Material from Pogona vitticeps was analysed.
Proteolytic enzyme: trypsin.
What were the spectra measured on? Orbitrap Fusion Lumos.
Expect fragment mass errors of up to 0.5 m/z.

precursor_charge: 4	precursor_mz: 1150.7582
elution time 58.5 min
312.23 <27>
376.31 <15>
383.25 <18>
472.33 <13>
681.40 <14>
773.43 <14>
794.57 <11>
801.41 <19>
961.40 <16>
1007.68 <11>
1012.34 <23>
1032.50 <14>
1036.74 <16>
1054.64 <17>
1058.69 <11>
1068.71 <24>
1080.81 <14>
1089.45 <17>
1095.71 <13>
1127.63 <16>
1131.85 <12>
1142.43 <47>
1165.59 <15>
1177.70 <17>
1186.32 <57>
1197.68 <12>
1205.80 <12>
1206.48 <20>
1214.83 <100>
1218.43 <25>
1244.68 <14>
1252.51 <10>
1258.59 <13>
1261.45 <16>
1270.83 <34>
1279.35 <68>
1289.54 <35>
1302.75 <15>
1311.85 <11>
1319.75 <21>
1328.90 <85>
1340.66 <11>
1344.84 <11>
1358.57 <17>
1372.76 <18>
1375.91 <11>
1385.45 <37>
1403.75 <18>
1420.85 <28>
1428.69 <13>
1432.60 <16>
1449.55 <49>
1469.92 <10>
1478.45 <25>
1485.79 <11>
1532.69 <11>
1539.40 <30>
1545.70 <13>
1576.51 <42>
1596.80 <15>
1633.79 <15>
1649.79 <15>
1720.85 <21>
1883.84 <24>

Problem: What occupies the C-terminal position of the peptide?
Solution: K, that is, lysine.

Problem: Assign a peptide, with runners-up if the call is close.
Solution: C[+57.0215]IYC[+57.0215]GFC[+57.0215]QEAC[+57.0215]PVDAIVEGPNFEYSTETHEELLYNKEK (prob. 0.99)

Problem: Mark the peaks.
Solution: y20²⁺ at 1214.83, y22²⁺ at 1328.90, y21²⁺ at 1279.35, y19²⁺ at 1186.32, b11 at 1449.55, y27²⁺ at 1576.51, y23²⁺ at 1385.45, b10 at 1289.54, y24²⁺ at 1420.85, b9 at 1218.43, y25²⁺ at 1478.45, y15 at 1883.84, y22-H2O²⁺ at 1319.75, y14 at 1720.85, b6 at 801.41, y11 at 1403.75, b8 at 1089.45, b7 at 961.40, y8 at 1036.74, b28²⁺ at 1649.79, y9 at 1165.59, y13 at 1633.79, y10 at 1302.75, y5 at 681.40, y17²⁺ at 1080.81, y20-H2O²⁺ at 1205.80, y6 at 794.57, y12 at 1532.69

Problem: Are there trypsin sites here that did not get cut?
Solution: The chain stayed uncut after K36, which makes 1.

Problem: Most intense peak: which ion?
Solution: Peak at m/z 1214.83, assigned y20²⁺: the last 20 residues (GPNFEYSTETHEELLYNKEK), charge 2+.

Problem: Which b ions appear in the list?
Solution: b6, b7, b8, b9, b10, b11 and b28.

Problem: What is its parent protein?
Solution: NADH dehydrogenase [ubiquinone] iron-sulfur protein 8, mitochondrial (NDUFS8, A0ABM5F7U3), residues 170 to 207.